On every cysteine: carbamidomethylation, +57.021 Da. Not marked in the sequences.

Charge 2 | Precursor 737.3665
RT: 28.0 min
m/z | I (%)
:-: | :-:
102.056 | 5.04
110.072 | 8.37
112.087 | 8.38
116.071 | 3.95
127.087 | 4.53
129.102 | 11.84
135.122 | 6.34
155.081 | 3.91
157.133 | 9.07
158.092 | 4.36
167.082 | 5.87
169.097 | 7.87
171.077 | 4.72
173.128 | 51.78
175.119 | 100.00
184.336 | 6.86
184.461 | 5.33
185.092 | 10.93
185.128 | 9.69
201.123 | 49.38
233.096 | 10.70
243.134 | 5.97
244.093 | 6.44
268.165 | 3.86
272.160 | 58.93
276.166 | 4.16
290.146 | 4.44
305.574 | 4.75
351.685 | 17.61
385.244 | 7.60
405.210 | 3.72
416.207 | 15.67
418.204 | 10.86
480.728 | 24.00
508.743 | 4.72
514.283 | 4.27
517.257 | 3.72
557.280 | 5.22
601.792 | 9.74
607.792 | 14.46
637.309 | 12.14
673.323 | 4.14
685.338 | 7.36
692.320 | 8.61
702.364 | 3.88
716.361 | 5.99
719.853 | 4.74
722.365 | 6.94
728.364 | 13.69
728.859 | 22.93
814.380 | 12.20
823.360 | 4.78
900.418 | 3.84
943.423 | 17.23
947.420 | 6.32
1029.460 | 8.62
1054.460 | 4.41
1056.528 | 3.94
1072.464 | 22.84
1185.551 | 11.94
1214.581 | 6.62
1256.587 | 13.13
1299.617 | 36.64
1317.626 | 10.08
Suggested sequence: SLALEEEQRQDR (99%)
Modifications: none | Chemical formula: C59H100N20O24 | Precursor mass error: -2.4 ppm | Cleavages seen: 9 of 11 | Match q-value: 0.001 | Source protein: Protein-cysteine N-palmitoyltransferase HHAT-like protein (Hhatl, Q9D1G3) | Protein's organism: Mus musculus | Measured neutral mass: 1472.718 Da
Annotation: 175.12 is y(1), 272.16 is b(3), 173.13 is a(2), 201.12 is b(2), 1299.62 is b(11), 480.73 is y(7)++, 728.86 is parent-NH3++, 1072.46 is y(8)-NH3, 943.42 is y(7)-NH3, 416.21 is y(6)++, 728.36 is parent-H2O++, 1256.59 is y(10)-NH3, 814.38 is y(6)-NH3, 637.31 is y(10)++, 1185.55 is y(9)-NH3, 418.20 is y(3), 601.79 is y(9)++, 185.13 is internal LA, 157.13 is internal LA-CO, 112.09 is immonium R-NH3, 385.24 is b(4), 685.34 is y(5)-NH3, 244.09 is internal QD, 243.13 is internal LE, 557.28 is y(4)-NH3, 102.06 is immonium E, 290.15 is y(2), 158.09 is y(1)-NH3, 514.28 is b(5), 1056.53 is b(9), 702.36 is y(5)

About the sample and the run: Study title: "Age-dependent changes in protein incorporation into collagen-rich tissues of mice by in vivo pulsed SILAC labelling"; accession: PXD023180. Organism: Mus musculus. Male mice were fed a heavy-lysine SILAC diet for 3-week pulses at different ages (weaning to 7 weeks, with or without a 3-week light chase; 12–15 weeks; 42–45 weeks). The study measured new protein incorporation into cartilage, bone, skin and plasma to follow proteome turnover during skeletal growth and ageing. The sample: treatment: pulsed SILAC heavy lysine diet. Digestion protease: trypsin. Fragment ions were generated by HCD.